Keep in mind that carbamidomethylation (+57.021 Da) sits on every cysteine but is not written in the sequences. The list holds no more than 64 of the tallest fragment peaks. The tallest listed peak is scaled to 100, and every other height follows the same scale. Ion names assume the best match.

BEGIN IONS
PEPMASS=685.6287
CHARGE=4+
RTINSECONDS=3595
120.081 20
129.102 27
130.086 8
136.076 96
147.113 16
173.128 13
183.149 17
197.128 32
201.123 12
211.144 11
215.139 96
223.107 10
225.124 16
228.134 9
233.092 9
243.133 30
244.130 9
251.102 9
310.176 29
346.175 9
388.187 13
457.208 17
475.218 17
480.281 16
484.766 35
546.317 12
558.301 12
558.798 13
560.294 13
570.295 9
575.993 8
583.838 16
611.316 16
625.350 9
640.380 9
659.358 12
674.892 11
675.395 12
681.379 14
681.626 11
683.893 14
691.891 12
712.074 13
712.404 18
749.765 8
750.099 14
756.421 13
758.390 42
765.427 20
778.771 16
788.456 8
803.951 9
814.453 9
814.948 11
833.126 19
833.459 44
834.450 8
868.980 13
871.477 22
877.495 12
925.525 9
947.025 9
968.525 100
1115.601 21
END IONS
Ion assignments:
ion	m/z
y1 +K	147.113
y2 +Y	310.176
y4 +AV	480.281
y5 +M	611.316
y6 +F	758.390
y7 +L	871.477
y8 +P	968.525
y8^2+	484.766
y9 +F	1115.601
y9^2+	558.301
y14^2+	814.453
y16^2+ +HK	947.025
y19^3+ +ILQ	749.765
y20^3+ +S	778.771
y21^3+ +Y	833.126
b2 +EL	243.133
y1-H2O	129.102
y1-NH3	130.086
b2-H2O	225.124
b3-H2O	388.187
b4-H2O	475.218
b14-H2O^2+	803.951
a2	215.139
internal SI-CO	173.128
internal PL-CO	183.149
internal SI	201.123
internal PL	211.144
internal YS-CO	223.107
internal YS-H2O	233.092
internal DK	244.130
internal YS	251.102
internal PLFMA	560.294
internal PLFMAV	659.358
Imm-F	120.081
Imm-Y	136.076
y9^2+ iso1	558.798
y19^3+ iso1	750.099
y14^2+ iso1	814.948
y21^3+ iso1	833.459
Suggested sequence: ELYSILQHKGLVDKFPLFMAVYK (99%)
Molecular formula: C132H203N29O32S
Monoisotopic mass: 2738.4870 Da
From protein: Glycerol-3-phosphate dehydrogenase [NAD(+)], cytoplasmic (GPD1, P21695)
Protein positions: 305-327
Taxon: Homo sapiens
Measured neutral mass: 2738.486 Da
Order not fixed by the main ion series: E1-L2, I5-Q7, H8-K9, G10-K14, A20-V21

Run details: The sample was sourced from Homo sapiens. Enzyme used for proteolysis: trypsin. Ions fragmented via HCD.